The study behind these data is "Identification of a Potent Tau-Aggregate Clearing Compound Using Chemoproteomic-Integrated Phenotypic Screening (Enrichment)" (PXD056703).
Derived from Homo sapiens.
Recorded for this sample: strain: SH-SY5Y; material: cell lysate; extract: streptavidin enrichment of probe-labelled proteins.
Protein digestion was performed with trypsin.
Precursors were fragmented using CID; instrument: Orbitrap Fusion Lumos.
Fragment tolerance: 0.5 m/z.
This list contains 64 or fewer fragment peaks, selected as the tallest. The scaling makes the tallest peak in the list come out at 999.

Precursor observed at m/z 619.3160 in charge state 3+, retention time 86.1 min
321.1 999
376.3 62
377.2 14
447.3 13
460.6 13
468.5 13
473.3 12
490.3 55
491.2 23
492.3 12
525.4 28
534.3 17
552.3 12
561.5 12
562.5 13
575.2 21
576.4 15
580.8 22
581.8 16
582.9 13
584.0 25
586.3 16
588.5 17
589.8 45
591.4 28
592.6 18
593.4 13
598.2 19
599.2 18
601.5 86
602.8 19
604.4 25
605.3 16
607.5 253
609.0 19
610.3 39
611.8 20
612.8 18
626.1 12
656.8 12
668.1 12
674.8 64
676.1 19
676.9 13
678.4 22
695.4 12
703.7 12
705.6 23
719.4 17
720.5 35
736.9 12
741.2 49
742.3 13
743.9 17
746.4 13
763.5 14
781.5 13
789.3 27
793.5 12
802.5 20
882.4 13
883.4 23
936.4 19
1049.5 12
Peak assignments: y1 = 376.3, y2 = 490.3, y3 = 591.4, y4 = 678.4, b5 = 575.2, b7 = 789.3, b10²⁺ = 589.8, b10-H2O²⁺ = 580.8, b12-H2O²⁺ = 674.8, y1 13C = 377.2, y2 13C = 491.2
Candidate sequences: {"M[Oxidation]SPNETLFLESTNK[TMT6plex]": "90%"}
Share of listed intensity explained: 15%; Measured neutral mass: 1854.926 Da; Order not shown by the fragments: M1-E5, T6-L7, F8-E10